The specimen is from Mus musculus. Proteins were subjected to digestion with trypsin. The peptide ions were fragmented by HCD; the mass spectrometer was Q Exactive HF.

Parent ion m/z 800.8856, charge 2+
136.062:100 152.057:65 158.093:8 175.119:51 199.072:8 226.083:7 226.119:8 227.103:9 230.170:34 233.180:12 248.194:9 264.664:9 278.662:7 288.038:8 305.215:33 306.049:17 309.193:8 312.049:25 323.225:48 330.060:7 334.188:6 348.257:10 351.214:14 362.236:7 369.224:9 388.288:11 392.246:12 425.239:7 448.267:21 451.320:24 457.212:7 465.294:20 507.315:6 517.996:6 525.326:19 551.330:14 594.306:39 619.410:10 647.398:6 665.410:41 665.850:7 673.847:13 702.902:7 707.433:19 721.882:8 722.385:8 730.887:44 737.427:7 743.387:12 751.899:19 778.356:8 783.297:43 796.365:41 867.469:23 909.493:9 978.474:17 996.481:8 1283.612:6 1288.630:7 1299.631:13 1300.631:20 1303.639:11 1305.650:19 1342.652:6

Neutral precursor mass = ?
1599.757 Da = 2 × (m/z − 1.00728).

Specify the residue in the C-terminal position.
Arginine (R)

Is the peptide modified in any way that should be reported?
The answer is yes: a TMTpro tag on the N-terminus and phosphorylation on S7.

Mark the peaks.
mz,ion
175.119,y1 +R
525.326,y4 +PPR
392.246,b1 +[TMTpro]-S
594.306,b3 +SD
796.365,b5 +SD
158.093,y1-NH3
507.315,y4-H2O
707.433,y6-H3PO4
909.493,y8-H3PO4
778.356,b5-H2O
978.474,b7-H3PO4
751.899,precursor-H3PO4(2+)
351.214,int PPR
305.215,whole tag

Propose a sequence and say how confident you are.
#1 [TMTpro]-SSDSDLS[Phospho]PPRR (almost certain)

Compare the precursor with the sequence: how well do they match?
Using the theoretical m/z of 800.8862, one obtains an error of -0.8 ppm.

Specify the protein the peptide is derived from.
BUD13 homolog (Bud13, Q8R149), residues 404 to 414.

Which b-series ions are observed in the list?
b1, b3 and b5.